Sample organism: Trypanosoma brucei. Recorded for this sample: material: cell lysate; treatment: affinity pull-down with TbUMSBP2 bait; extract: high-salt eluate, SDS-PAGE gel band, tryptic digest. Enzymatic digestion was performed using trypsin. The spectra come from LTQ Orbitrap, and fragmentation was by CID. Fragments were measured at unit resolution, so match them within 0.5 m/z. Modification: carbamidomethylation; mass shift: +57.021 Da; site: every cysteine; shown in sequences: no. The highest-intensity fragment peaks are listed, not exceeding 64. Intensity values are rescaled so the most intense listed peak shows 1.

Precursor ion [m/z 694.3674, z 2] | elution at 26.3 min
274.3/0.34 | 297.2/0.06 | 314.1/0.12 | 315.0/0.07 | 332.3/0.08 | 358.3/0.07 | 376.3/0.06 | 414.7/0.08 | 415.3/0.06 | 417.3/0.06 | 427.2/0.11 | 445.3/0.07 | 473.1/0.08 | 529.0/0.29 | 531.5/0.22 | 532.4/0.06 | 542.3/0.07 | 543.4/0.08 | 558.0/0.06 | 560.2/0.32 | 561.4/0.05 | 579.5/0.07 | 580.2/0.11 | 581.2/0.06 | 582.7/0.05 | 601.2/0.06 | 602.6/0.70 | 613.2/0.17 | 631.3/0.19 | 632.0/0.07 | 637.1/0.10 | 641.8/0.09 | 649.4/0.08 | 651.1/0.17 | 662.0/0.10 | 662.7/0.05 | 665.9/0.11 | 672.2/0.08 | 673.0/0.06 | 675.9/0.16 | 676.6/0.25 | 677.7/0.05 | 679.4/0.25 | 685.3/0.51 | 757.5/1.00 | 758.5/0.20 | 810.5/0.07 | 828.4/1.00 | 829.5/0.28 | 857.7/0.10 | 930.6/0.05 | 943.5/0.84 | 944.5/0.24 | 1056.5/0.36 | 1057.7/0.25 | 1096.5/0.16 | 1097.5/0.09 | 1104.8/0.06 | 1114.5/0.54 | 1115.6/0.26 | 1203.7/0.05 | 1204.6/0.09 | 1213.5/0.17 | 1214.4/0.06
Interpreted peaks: y(2) at 274.3, y(4) at 531.5, y(6) at 757.5, y(7) at 828.4, y(7)++ at 414.7, y(8) at 943.5, y(9) at 1056.5, y(9)++ at 529.0, y(10) at 1203.7, y(10)++ at 602.6, y(11)++ at 651.1, b(3) at 332.3, b(4) at 445.3, b(5) at 560.2, b(6) at 631.3, b(10) at 1114.5, b(11) at 1213.5, y(7)-H2O at 810.5, b(3)-H2O at 314.1, b(4)-H2O at 427.2, b(5)-H2O at 542.3, b(6)-H2O at 613.2, b(10)-H2O at 1096.5, a(4) at 417.3, p-H2O++ at 685.3, y(6) M+1 at 758.5, y(7) M+1 at 829.5, y(8) M+1 at 944.5, y(9) M+1 at 1057.7, b(10) M+1 at 1115.6, b(11) M+1 at 1214.4
Possible identities:
1. SPFLDAPEKEVR - very strong, 99%
Mods: none
Formula: C62H98N16O20
Monoisotopic mass: 1386.7143 Da
Mass error: +4.3 ppm
Bonds covered: 9 of 11
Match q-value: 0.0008
Protein: protein-serine/threonine phosphatase (Tb05.30H13.1000, Q57V97)
Location: 133-144
Taxon: Trypanosoma brucei
Precursor neutral mass: 1386.720 Da
Order not shown by the fragments: P7-E8, K9-E10